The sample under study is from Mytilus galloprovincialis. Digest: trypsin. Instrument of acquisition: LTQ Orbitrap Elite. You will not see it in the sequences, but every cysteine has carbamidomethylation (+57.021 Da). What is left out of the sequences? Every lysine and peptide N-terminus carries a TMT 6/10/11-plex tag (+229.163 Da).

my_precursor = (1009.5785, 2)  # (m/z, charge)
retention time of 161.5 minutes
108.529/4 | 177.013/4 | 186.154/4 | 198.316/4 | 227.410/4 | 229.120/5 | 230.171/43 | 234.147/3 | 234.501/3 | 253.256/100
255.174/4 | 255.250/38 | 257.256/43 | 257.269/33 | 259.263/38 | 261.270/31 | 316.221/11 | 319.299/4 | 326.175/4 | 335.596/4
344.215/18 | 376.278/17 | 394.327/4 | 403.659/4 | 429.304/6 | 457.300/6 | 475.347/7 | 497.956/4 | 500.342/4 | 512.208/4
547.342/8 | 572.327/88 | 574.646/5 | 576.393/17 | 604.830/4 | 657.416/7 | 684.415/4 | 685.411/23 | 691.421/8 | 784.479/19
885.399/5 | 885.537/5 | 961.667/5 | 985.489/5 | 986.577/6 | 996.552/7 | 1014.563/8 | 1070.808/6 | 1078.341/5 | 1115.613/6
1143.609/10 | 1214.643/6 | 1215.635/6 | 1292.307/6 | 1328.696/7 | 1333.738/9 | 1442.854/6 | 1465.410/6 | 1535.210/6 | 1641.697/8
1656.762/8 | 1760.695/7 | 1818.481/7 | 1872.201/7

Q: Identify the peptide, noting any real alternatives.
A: NLDIVTQ[Deamidated]EALDTVK (0.99)

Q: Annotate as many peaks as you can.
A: 376.278 y1, 475.347 y2, 576.393 y3, 691.421 y4, 1333.738 y10, 344.215 b1, 457.300 b2, 572.327 b3, 685.411 b4, 784.479 b5, 885.537 b6, 1014.563 b7, 1143.609 b8, 1214.643 b9, 986.577 y7-H2O, 1115.613 y8-H2O, 996.552 b7-H2O, 316.221 a1, 429.304 a2, 657.416 a4, 230.171 intact tag, 1215.635 b9 M+1

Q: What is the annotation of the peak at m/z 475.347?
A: m/z 475.347 is labelled y2, which refers to the last 2 residues (VK), charge 1+.

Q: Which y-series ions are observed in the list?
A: y1, y2, y3, y4 and y10.

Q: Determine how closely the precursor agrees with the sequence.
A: Theoretical m/z = 1009.5747, thus error = +3.7 ppm.

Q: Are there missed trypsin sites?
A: None were missed.